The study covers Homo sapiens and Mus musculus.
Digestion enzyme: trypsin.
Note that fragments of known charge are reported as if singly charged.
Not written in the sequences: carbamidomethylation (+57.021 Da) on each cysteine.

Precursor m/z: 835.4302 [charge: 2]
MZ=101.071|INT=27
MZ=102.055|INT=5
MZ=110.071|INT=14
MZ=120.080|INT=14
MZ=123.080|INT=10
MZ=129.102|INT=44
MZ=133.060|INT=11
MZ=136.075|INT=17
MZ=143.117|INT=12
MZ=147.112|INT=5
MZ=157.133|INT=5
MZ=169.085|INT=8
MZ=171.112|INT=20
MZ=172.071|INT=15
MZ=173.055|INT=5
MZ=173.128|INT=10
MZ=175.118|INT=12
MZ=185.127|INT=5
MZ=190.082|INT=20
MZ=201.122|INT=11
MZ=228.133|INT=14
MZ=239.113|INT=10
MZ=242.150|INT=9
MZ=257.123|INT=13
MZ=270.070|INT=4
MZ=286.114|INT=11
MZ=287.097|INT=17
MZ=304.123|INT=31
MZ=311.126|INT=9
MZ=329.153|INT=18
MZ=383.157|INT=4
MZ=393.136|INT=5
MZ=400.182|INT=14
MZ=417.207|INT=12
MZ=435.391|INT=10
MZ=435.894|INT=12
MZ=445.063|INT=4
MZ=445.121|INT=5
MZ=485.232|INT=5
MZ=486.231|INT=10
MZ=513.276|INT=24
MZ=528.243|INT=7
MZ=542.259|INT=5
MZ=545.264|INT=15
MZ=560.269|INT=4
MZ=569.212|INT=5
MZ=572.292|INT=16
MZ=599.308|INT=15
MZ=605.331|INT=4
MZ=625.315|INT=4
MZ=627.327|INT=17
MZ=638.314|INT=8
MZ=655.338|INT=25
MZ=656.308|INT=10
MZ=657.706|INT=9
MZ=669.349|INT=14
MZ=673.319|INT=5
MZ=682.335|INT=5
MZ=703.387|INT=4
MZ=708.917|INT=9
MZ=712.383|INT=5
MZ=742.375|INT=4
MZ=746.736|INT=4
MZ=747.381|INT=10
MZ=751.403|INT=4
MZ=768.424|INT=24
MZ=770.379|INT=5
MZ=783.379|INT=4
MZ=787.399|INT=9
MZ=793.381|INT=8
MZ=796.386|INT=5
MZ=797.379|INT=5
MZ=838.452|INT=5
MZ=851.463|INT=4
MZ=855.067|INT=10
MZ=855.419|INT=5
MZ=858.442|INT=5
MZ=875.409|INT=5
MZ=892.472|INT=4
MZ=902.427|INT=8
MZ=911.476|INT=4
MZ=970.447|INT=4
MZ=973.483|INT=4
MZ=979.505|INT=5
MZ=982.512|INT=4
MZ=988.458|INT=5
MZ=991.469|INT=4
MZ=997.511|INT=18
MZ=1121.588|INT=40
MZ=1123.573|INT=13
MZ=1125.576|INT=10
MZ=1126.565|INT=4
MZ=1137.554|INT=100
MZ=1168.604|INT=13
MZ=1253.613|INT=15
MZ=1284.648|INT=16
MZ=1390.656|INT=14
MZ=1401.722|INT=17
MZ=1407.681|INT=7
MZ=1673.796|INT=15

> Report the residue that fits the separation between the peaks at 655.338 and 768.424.
Measured gap 113.086 versus residue mass 113.084: a match to leucine or isoleucine (L/I).

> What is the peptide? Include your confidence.
VAIDQQLTQQQLNGN (prob. 0.99)

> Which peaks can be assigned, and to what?
101.071: immonium Q, 133.060: y1, 143.117: a2, 171.112: b2, 172.071: y2-H2O, 173.055: y2-NH3, 190.082: y2, 286.114: y3-H2O, 287.097: y3-NH3, 304.123: y3, 400.182: y4-NH3, 417.207: y4, 485.232: int(IDQQ), 486.231: int(TQQQ), 528.243: y5-NH3, 545.264: y5, 638.314: b6-NH3, 655.338: b6, 673.319: y6, 768.424: b7, 851.463: b8-H2O, 902.427: y8, 997.511: y9-H2O, 1125.576: b10, 1253.613: y11-H2O

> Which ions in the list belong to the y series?
y1, y2, y3, y4, y5, y6 and y8.

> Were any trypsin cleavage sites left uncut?
Missed cleavages: none.

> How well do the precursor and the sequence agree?
The calculated m/z is 835.4288, so the error is +1.6 ppm.